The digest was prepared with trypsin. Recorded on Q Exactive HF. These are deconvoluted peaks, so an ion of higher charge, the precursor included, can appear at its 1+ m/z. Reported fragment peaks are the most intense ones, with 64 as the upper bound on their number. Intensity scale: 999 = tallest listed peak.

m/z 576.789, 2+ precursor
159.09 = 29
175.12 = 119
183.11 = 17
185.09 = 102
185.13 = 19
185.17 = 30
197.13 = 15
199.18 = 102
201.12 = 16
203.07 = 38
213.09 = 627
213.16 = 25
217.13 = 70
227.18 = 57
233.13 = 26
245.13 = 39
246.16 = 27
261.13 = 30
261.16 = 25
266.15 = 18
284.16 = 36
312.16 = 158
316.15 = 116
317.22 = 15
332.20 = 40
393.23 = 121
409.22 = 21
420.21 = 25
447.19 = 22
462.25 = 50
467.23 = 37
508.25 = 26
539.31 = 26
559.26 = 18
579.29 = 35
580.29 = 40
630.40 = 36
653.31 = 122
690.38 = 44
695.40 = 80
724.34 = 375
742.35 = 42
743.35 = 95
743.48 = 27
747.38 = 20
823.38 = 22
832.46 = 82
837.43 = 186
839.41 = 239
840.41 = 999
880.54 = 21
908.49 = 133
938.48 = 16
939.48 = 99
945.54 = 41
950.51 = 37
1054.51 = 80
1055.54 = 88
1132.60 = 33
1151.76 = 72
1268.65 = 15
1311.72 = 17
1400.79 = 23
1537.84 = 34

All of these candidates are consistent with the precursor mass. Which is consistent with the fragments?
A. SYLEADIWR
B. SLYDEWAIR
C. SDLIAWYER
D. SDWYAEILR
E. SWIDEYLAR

C. Counting the matched b and y ions gives 1 for A, 2 for B, 8 for C, 3 for D and 2 for E.

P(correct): 99%
Fragment matches: 175.12 = y1; 467.23 = y3; 653.31 = y4; 724.34 = y5; 837.43 = y6; 950.51 = y7; 203.07 = b2; 316.15 = b3; 159.09 = W immonium